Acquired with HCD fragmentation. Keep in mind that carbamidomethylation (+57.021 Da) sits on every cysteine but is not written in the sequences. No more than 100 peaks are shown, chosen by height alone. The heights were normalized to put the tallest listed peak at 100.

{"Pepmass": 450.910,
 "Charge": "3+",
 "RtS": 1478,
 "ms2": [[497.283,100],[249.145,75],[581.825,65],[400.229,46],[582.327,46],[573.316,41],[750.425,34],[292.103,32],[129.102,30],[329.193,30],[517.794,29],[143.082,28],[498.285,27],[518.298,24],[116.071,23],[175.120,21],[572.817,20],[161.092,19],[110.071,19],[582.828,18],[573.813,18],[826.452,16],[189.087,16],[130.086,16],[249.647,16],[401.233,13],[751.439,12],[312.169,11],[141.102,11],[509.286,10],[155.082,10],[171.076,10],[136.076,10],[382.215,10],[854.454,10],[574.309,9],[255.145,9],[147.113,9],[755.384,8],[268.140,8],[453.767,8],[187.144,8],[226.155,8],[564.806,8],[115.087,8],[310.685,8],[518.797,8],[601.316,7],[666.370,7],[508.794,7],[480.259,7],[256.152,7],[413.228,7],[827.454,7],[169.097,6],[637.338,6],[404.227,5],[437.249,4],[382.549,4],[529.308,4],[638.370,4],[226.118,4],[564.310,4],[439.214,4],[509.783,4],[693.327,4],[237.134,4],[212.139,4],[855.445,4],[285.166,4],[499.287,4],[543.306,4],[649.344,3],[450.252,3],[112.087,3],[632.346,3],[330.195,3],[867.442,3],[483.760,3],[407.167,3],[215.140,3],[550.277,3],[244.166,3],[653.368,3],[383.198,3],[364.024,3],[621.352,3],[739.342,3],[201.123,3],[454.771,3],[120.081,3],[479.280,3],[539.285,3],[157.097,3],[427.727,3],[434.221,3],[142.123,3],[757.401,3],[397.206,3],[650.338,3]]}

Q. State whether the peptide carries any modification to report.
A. Modifications to report: none.

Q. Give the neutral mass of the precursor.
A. Using (m/z − 1.00728) × 3, the mass is 1349.708 Da.

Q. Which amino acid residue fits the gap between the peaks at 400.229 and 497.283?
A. Gap: 97.054 | Match: proline (P) | Residue mass: 97.053

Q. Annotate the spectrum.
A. 175.12: y1 +R, 329.19: y3 +GP, 400.23: y4 +A, 497.28: y5 +P, 249.15: y5(2+), 653.37: y7 +GV, 750.43: y8 +P, 453.77: y9(2+) +R, 517.79: y10(2+) +Q, 581.83: y11(2+) +Q, 632.35: y12(2+) +T, 189.09: b2 +ST, 755.38: b7, 854.45: b8 +V, 427.73: b8(2+), 255.15: y2-17, 312.17: y3-17, 480.26: y5-17, 509.29: y10-17(2+), 573.32: y11-17(2+), 171.08: b2-18, 161.09: a2, 826.45: a8, 129.10: internal-GV-28, 141.10: internal-PA-28, 155.08: internal-PG, 157.10: internal-GV, 169.10: internal-PA, 226.12: internal-PAG, 285.17: internal-QR, 413.23: internal-QQR, 112.09: R-17 immonium, 249.65: y5(2+) 13C, 330.20: y3 13C, 401.23: y4 13C, 498.29: y5 13C, 499.29: y5 13C2, 509.78: y10-17(2+) 13C, 518.30: y10(2+) 13C, 518.80: y10(2+) 13C2, 573.81: y11-17(2+) 13C, 574.31: y11-17(2+) 13C2, 582.33: y11(2+) 13C, 582.83: y11(2+) 13C2, 827.45: a8 13C

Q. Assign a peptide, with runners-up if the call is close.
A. {"STQQRPGVPAGPR": "99%"}